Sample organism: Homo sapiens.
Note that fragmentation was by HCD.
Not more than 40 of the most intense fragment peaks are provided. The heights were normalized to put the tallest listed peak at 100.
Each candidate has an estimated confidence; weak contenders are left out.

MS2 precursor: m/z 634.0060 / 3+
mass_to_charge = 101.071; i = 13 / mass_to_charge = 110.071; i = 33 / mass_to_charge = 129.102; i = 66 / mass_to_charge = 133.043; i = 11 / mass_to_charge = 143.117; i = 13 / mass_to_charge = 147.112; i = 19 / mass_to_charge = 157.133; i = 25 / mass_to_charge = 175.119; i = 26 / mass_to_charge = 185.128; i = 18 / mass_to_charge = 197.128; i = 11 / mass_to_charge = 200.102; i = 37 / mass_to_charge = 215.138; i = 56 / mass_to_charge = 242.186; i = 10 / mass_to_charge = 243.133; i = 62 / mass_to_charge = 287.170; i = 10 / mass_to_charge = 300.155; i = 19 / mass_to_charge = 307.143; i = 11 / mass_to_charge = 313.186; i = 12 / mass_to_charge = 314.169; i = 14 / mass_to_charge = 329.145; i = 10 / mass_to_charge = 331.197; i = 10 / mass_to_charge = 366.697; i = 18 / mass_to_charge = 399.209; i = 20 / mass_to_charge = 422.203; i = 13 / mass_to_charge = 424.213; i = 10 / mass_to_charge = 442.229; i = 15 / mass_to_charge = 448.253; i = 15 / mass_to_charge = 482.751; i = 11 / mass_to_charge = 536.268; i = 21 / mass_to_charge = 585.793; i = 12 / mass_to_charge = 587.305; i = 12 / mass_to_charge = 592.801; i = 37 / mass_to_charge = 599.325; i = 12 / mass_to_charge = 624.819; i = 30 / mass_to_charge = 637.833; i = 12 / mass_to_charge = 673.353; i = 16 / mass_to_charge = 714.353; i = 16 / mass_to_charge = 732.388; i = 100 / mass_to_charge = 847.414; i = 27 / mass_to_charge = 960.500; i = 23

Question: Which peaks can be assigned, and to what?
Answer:
* 175.119 = y1
* 399.209 = y3
* 536.268 = y4
* 732.388 = y6
* 366.697 = y6++
* 847.414 = y7
* 424.213 = y7++
* 960.500 = y8
* 587.305 = y11++
* 637.833 = y12++
* 673.353 = y13++
* 243.133 = b2
* 314.169 = b3
* 442.229 = b4
* 215.138 = a2
* 157.133 = internal-IA-CO
* 185.128 = internal-IA
* 197.128 = internal-PV
* 200.102 = internal-AQ
* 313.186 = internal-AQI
* 329.145 = internal-EAQ
* 101.071 = immonium Q
* 110.071 = immonium H

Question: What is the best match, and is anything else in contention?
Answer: LEAQIATGGVIDPVHSHR (confidence 0.99)

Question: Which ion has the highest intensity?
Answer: The peak at m/z 732.388 is the ion y6, which here means the last 6 residues (PVHSHR), charge 1+.